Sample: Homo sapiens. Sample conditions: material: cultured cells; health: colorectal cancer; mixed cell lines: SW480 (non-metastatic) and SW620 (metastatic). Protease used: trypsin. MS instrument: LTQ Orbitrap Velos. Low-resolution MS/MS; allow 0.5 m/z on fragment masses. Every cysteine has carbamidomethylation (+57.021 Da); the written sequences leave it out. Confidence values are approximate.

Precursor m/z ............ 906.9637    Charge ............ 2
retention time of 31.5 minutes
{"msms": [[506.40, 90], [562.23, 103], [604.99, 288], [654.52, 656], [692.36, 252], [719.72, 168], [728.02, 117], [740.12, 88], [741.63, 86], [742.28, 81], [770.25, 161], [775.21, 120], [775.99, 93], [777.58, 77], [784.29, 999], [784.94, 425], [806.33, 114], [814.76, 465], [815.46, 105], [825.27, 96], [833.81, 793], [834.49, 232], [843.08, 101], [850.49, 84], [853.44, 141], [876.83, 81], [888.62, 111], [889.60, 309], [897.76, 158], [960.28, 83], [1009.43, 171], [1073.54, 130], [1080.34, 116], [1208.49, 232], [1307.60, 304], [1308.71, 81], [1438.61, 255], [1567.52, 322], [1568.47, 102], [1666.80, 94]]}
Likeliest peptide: LAHCEELRAQVMEVK
Assignment confidence: 99%
PTMs: only the fixed ones
Chemical formula: C76H129N23O24S2
Error: +5.9 ppm
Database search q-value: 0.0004
Protein match: Eukaryotic translation initiation factor 5B (EIF5B, O60841)
Location: 850-864
Residues whose order the peaks leave open: H3-E6
Ions assigned: b11++ 654.52, b12++ 719.72, b6+ 740.12, b13++ 784.29, y13++ 814.76, b14++ 833.81, y14++ 850.49, b7+ 853.44, p-H2O++ 897.76, b8+ 1009.43, y9+ 1073.54, b9+ 1080.34, b10+ 1208.49, b11+ 1307.60, b11+ isotope 1308.71, b12+ 1438.61, b13+ 1567.52, b13+ isotope 1568.47, b14+ 1666.80